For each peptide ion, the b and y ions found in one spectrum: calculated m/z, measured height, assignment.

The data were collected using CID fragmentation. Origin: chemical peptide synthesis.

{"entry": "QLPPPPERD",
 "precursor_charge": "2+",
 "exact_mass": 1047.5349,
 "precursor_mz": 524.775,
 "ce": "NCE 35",
 "peaks": [[242.150, 62, "b2"], [290.146, 3, "y2"], [307.151, 3, "y5 2+"], [339.203, 13, "b3"], [404.203, 999, "y7 2+"], [419.188, 27, "y3"], [436.255, 3, "b4"], [458.256, 13, "b8 2+"], [460.745, 6, "y8 2+"], [516.241, 540, "y4"], [533.308, 1, "b5"], [613.294, 50, "y5"], [630.361, 1, "b6"], [710.347, 46, "y6"], [759.404, 1, "b7"], [807.400, 202, "y7"], [920.484, 1, "y8"]]}

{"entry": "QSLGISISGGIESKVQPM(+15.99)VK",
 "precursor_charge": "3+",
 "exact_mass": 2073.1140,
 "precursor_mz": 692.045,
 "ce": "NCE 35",
 "peaks": [[197.112, 1, "y3 2+"], [216.098, 11, "b2"], [246.181, 11, "y2"], [329.182, 19, "b3"], [386.203, 7, "b4"], [423.249, 4, "y7 2+"], [466.765, 56, "y8 2+"], [490.269, 100, "y4"], [499.287, 15, "b5"], [531.287, 20, "y9 2+"], [586.320, 13, "b6"], [616.339, 34, "y11 2+"], [618.328, 33, "y5"], [644.850, 108, "y12 2+"], [679.370, 21, "b14 2+"], [688.366, 5, "y13 2+"], [699.404, 5, "b7"], [717.396, 57, "y6"], [728.904, 10, "b15 2+"], [744.908, 157, "y14 2+"], [786.436, 12, "b8"], [788.424, 999, "y15 2+"], [792.933, 14, "b16 2+"], [841.460, 7, "b17 2+"], [843.457, 8, "b9"], [844.966, 99, "y16 2+"], [845.491, 99, "y7"], [873.477, 235, "y17 2+"], [900.479, 6, "b10"], [914.977, 3, "b18 2+"], [930.019, 207, "y18 2+"], [932.523, 25, "y8"], [964.512, 22, "b19 2+"], [973.535, 32, "y19 2+"], [1013.563, 3, "b11"], [1061.566, 9, "y9"], [1142.605, 4, "b12"], [1231.672, 1, "y11"], [1288.693, 1, "y12"]]}

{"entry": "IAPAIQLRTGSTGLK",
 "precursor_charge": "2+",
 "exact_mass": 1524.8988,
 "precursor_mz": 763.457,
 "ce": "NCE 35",
 "peaks": [[260.197, 2, "y2"], [282.181, 9, "b3"], [317.218, 7, "y3"], [332.187, 1, "y7 2+"], [353.218, 10, "b4"], [410.238, 9, "y8 2+"], [418.266, 9, "y4"], [432.277, 1, "b8 2+"], [466.302, 9, "b5"], [505.298, 8, "y5"], [511.311, 2, "b10 2+"], [530.809, 6, "y10 2+"], [562.320, 10, "y6"], [587.351, 25, "y11 2+"], [594.361, 8, "b6"], [605.351, 1, "b12 2+"], [622.870, 8, "y12 2+"], [633.862, 8, "b13 2+"], [663.367, 44, "y7"], [671.396, 999, "y13 2+"], [690.404, 9, "b14 2+"], [706.915, 122, "y14 2+"], [707.445, 122, "b7"], [819.468, 37, "y8"], [863.546, 30, "b8"], [932.552, 41, "y9"], [964.594, 10, "b9"], [1021.615, 11, "b10"], [1060.611, 55, "y10"], [1108.647, 10, "b11"], [1173.695, 27, "y11"], [1209.695, 11, "b12"], [1244.732, 12, "y12"], [1266.716, 13, "b13"], [1341.785, 34, "y13"], [1379.801, 33, "b14"], [1412.822, 1, "y14"]]}

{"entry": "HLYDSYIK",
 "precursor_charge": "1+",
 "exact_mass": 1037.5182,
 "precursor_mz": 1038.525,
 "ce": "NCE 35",
 "peaks": [[414.214, 23, "b3"], [510.292, 141, "y4"], [529.241, 140, "b4"], [616.273, 103, "b5"], [625.319, 95, "y5"], [779.336, 472, "b6"], [788.383, 309, "y6"], [892.420, 999, "b7"], [901.467, 86, "y7"]]}